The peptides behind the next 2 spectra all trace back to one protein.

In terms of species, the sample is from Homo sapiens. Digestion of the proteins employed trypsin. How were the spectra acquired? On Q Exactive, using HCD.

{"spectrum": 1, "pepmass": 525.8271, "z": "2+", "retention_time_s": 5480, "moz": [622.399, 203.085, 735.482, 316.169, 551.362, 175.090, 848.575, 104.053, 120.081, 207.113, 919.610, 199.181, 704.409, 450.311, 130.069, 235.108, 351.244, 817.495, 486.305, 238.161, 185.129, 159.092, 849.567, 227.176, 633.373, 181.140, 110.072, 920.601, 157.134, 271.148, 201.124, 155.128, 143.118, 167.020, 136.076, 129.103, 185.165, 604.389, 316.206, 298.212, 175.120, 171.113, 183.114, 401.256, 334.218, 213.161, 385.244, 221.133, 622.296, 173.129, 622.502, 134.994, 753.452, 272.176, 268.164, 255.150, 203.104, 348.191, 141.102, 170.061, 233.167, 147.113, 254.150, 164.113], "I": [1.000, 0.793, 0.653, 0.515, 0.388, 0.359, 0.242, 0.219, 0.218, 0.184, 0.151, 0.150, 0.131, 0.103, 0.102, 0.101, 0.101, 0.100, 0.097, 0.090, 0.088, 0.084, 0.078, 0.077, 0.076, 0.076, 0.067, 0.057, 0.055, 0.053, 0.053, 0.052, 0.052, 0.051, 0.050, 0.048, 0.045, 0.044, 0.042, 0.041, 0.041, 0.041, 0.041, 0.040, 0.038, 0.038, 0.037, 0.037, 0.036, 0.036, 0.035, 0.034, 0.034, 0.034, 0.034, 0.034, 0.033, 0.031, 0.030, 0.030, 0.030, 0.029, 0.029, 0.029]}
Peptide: MALLATVLGR[+6.0201] (confidence 99%)
Marked peaks:
y1 +R[+6.0201]: 181.140
y2 +G: 238.161
y3 +L: 351.244
y4 +V: 450.311
y5 +T: 551.362
y6 +A: 622.399
y7 +L: 735.482
y8 +L: 848.575
y9 +A: 919.610
b2 +MA: 203.085
b3 +L: 316.169
y1-NH3: 164.113
y2-NH3: 221.133
y3-NH3: 334.218
y6-H2O: 604.389
a2: 175.090
internal LG-CO: 143.118
internal AL-CO: 157.134
internal LG: 171.113
internal TV-CO: 173.129
internal TV-H2O: 183.114
internal AL: 185.129
internal VL-CO: 185.165
internal LL-CO: 199.181
internal TV: 201.124
internal VL: 213.161
internal LL: 227.176
internal ALL: 298.212
internal LATV: 385.244
imm M: 104.053

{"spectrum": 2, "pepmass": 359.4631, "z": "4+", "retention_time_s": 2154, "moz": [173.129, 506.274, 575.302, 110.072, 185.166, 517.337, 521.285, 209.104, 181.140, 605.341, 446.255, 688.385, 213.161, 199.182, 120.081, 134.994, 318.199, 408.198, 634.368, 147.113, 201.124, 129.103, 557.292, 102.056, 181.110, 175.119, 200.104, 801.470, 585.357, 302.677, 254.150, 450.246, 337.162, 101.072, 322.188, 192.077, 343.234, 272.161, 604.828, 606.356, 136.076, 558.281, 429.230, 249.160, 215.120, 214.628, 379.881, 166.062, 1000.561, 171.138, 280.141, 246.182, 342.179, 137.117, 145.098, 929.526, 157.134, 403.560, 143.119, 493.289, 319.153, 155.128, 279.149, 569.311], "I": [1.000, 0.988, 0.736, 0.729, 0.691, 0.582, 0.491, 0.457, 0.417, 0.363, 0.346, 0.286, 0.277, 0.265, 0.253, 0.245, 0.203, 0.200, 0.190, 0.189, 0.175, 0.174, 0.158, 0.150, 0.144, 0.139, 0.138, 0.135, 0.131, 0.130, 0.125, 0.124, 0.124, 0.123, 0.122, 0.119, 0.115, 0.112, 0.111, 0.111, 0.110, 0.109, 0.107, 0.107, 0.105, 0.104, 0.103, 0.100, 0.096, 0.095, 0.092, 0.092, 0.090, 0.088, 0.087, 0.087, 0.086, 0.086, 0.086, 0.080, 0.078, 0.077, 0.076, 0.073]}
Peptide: IIAHAQLLEQHR[+6.0201] (confidence 99%)
Marked peaks:
y1 +R[+6.0201]: 181.140
y2 +H: 318.199
y3 +Q: 446.255
y4 +E: 575.302
y5 +L: 688.385
y6 +L: 801.470
y7 +Q: 929.526
y8 +A: 1000.561
y9(2+) +H: 569.311
y9(3+): 379.881
y10(2+) +A: 604.828
y10(3+): 403.560
b6: 634.368
y3-NH3: 429.230
y3-NH3(2+): 215.120
y4-H2O: 557.292
y4-NH3: 558.281
y4-H2O(2+): 279.149
a2: 199.182
internal AHA: 280.141
internal IAH: 322.188
internal HAQ: 337.162
internal AHAQ: 408.198
internal HAQL: 450.246
imm Q: 101.072
imm E: 102.056
imm H: 110.072

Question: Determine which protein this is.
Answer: Multifunctional protein CAD (CAD, P27708).